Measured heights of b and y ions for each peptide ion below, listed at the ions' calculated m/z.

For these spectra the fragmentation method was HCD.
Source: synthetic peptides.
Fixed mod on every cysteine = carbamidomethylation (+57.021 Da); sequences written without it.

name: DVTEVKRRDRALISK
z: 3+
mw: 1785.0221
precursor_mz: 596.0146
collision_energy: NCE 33
ms2:
  147.113: 599  # y(1)
  215.103: 399  # b(2)
  234.145: 399  # y(2)
  550.296: 399  # b(9)^2
  671.425: 200  # y(11)^2
  687.451: 200  # y(6)
  786.471: 999  # y(13)^2

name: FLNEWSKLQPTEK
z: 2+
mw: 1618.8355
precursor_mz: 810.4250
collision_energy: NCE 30
ms2:
  147.113: 150  # y(1)
  261.160: 270  # b(2)
  276.155: 130  # y(2)
  375.203: 220  # b(3)
  377.203: 80  # y(3)
  474.256: 999  # y(4)
  504.245: 190  # b(4)
  558.806: 70  # y(9)^2
  602.314: 130  # y(5)
  623.327: 60  # y(10)^2
  680.349: 529  # y(11)^2
  690.325: 90  # b(5)
  715.398: 200  # y(6)
  736.891: 210  # y(12)^2
  777.357: 60  # b(6)
  843.493: 150  # y(7)
  905.452: 50  # b(7)
  930.525: 509  # y(8)
  1018.536: 160  # b(8)
  1116.605: 460  # y(9)
  1146.594: 310  # b(9)
  1245.647: 160  # y(10)
  1344.695: 20  # b(11)
  1359.690: 230  # y(11)
  1473.737: 40  # b(12)

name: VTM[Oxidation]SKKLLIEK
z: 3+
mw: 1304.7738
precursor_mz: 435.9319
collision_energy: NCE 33
ms2:
  147.113: 669  # y(1)
  201.123: 180  # b(2)
  276.155: 519  # y(2)
  389.239: 320  # y(3)
  479.818: 170  # y(8)^2
  502.324: 330  # y(4)
  553.336: 360  # y(9)^2
  603.860: 999  # y(10)^2
  615.408: 290  # y(5)
  743.503: 280  # y(6)
  871.598: 100  # y(7)
  958.630: 290  # y(8)

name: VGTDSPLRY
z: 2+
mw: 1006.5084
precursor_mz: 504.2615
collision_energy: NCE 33
ms2:
  157.097: 210  # b(2)
  182.081: 40  # y(1)
  258.145: 50  # b(3)
  274.663: 50  # y(4)^2
  318.179: 30  # y(5)^2
  338.182: 70  # y(2)
  373.172: 40  # b(4)
  413.725: 20  # b(8)^2
  451.266: 50  # y(3)
  460.204: 10  # b(5)
  548.319: 589  # y(4)
  635.351: 879  # y(5)
  670.341: 20  # b(7)
  750.378: 450  # y(6)
  851.426: 290  # y(7)
  908.447: 999  # y(8)

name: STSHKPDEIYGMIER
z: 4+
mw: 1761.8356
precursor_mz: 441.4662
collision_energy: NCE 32
ms2:
  175.119: 350  # y(1)
  189.087: 90  # b(2)
  209.126: 80  # y(3)^2
  274.647: 20  # y(4)^2
  304.162: 619  # y(2)
  377.180: 50  # b(7)^2
  413.178: 70  # b(4)
  417.246: 999  # y(3)
  441.231: 40  # y(7)^2
  441.701: 170  # b(8)^2
  498.243: 150  # b(9)^2
  541.273: 60  # b(5)
  548.286: 160  # y(4)
  579.775: 30  # b(10)^2
  605.308: 280  # y(5)
  608.286: 100  # b(11)^2
  753.353: 30  # b(7)
  768.371: 40  # y(6)
  882.395: 100  # b(8)
  995.479: 40  # b(9)
  1215.564: 30  # b(11)

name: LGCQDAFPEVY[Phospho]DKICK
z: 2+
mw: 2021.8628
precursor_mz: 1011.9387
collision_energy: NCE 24
ms2:
  307.143: 80  # y(2)
  331.143: 20  # b(3)
  420.228: 30  # y(3)
  459.202: 50  # b(4)
  548.323: 50  # y(4)
  574.229: 110  # b(5)
  645.266: 100  # b(6)
  663.349: 30  # y(5)
  792.334: 430  # b(7)
  846.871: 20  # y(13)^2
  906.379: 130  # y(6)
  926.886: 90  # y(14)^2
  938.886: 40  # b(15)^2
  955.397: 40  # y(15)^2
  1005.448: 60  # y(7)
  1018.430: 40  # b(9)
  1117.498: 70  # b(10)
  1134.490: 20  # y(8)
  1231.543: 999  # y(9)
  1378.611: 170  # y(10)
  1449.648: 90  # y(11)
  1564.675: 50  # y(12)

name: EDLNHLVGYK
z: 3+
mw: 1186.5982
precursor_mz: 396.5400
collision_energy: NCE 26
ms2:
  147.113: 420  # y(1)
  310.176: 160  # y(2)
  358.708: 420  # y(6)^2
  367.198: 619  # y(3)
  415.730: 999  # y(7)^2
  466.266: 410  # y(4)
  472.272: 410  # y(8)^2
  529.785: 180  # y(9)^2
  579.350: 350  # y(5)
  716.409: 100  # y(6)
  830.452: 90  # y(7)

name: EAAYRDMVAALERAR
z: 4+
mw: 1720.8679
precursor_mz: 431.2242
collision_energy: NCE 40
ms2:
  175.119: 999  # y(1)
  201.632: 60  # y(3)^2
  246.156: 50  # y(2)
  266.154: 20  # y(4)^2
  322.696: 30  # y(5)^2
  358.214: 100  # y(6)^2
  393.733: 310  # y(7)^2
  402.257: 10  # y(3)
  429.903: 50  # y(11)^3
  443.267: 110  # y(8)^2
  484.258: 90  # y(12)^3
  507.937: 100  # y(13)^3
  508.787: 40  # y(9)^2
  531.300: 20  # y(4)
  531.616: 20  # y(14)^3
  566.301: 50  # y(10)^2
  644.384: 10  # y(5)
  786.458: 10  # y(7)

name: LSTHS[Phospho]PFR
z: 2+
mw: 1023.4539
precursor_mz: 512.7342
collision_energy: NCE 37
ms2:
  175.119: 400  # y(1)
  201.123: 140  # b(2)
  362.152: 749  # y(5)^2
  412.676: 300  # y(6)^2
  419.240: 999  # y(3)
  456.192: 330  # y(7)^2
  586.238: 190  # y(4)
  723.297: 60  # y(5)
  824.345: 60  # y(6)
  911.377: 70  # y(7)

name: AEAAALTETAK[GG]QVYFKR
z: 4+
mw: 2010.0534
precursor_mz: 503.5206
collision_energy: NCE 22
ms2:
  175.119: 20  # y(1)
  201.087: 669  # b(2)
  272.124: 110  # b(3)
  343.161: 50  # b(4)
  414.198: 60  # b(5)
  418.903: 60  # y(9)^3
  495.600: 130  # y(11)^3
  527.282: 90  # b(6)
  533.295: 190  # y(12)^3
  541.809: 90  # y(7)^2
  556.974: 280  # y(13)^3
  577.327: 130  # y(8)^2
  580.653: 300  # y(14)^3
  604.332: 999  # y(15)^3
  613.346: 110  # y(4)
  627.851: 370  # y(9)^2
  647.346: 80  # y(16)^3
  692.373: 420  # y(10)^2
  742.896: 999  # y(11)^2
  799.438: 380  # y(12)^2
  834.957: 539  # y(13)^2
  840.473: 40  # y(6)
  870.476: 70  # y(14)^2

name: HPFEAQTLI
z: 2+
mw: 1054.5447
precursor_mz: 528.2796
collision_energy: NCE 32
ms2:
  132.102: 666  # y(1)
  235.119: 573  # b(2)
  245.186: 333  # y(2)
  291.637: 67  # b(5)^2
  355.666: 133  # b(6)^2
  382.187: 107  # b(3)
  406.190: 133  # b(7)^2
  511.230: 320  # b(4)
  582.267: 559  # b(5)
  710.326: 853  # b(6)
  811.373: 999  # b(7)
  924.457: 186  # b(8)